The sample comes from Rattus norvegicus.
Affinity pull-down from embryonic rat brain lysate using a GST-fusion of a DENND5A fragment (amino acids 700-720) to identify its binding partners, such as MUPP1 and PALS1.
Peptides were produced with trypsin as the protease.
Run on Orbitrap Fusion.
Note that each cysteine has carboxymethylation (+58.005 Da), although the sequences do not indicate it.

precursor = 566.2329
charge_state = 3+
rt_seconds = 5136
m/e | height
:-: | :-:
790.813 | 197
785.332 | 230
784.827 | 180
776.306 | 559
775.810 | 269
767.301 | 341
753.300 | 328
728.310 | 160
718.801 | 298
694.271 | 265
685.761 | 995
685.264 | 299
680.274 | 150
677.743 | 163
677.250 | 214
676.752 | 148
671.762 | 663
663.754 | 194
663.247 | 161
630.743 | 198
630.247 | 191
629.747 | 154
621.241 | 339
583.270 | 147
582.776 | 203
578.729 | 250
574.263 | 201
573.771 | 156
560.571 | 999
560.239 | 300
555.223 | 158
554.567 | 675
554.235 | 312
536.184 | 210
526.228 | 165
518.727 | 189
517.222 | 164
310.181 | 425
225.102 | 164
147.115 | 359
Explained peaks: 147.12 -> y1 | 310.18 -> y2 | 526.23 -> y8^2 | 582.78 -> y9^2 | 784.83 -> y12^2 | 517.22 -> y8-H2O^2 | 573.77 -> y9-H2O^2 | 574.26 -> y9-NH3^2 | 718.80 -> y11-H2O^2 | 775.81 -> y12-H2O^2 | 225.10 -> b2-H2O | 776.31 -> b6-NH3 | 560.24 -> p-H2O^3 | 560.57 -> p-NH3^3 | 785.33 -> y12^2+i
Best match: QNCELFEQLGEYK with a calcium ion in place of two protons (+37.947 Da); the site is not settled - 35%; alternatively anything else - 65%
Observed mass: 1695.677 Da